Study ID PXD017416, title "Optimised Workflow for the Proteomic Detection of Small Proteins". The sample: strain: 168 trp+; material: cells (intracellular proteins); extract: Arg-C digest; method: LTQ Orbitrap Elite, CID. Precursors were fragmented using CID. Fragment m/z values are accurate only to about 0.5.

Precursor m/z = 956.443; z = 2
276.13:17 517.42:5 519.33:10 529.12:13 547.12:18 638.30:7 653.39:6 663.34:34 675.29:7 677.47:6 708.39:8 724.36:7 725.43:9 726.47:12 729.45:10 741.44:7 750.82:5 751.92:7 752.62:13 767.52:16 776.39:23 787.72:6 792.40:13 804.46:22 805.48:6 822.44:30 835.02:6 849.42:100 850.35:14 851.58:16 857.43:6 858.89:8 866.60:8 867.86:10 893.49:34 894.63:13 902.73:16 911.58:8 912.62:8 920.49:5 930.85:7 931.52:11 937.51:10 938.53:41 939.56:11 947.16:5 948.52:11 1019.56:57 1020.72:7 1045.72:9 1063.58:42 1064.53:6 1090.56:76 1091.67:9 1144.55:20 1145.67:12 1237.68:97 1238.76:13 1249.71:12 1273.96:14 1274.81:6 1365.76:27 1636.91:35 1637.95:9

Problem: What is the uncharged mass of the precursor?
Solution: Neutral mass: 1910.871 Da; formula: (m/z − 1.00728) × 2.

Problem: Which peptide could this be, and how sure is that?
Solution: SGSEWKFAAVGEGTNDTR, high

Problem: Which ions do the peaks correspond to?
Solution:
| m/z | ion |
|---|---|
| 849.42 | y8 |
| 1237.68 | y12 |
| 1090.56 | y11 |
| 1019.56 | y10 |
| 1063.58 | b10 |
| 1636.91 | b16 |
| 663.34 | y6 |
| 893.49 | b8 |
| 822.44 | b7 |
| 1365.76 | y13 |
| 776.39 | y14^2 |
| 804.46 | b7-H2O |
| 547.12 | b5 |
| 276.13 | y2 |
| 767.52 | y14-H2O^2 |
| 850.35 | y8 M+1 |
| 792.40 | y7 |
| 1238.76 | y12 M+1 |
| 529.12 | b5-H2O |
| 894.63 | b8 M+1 |
| 1249.71 | b12 |
| 948.52 | y9 |
| 931.52 | y9-NH3 |
| 519.33 | a5 |
| 1091.67 | y11 M+1 |
| 1637.95 | b16 M+1 |
| 675.29 | b6 |
| 1020.72 | y10 M+1 |
| 1064.53 | b10 M+1 |

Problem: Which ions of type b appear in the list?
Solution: b5, b6, b7, b8, b10, b12 and b16.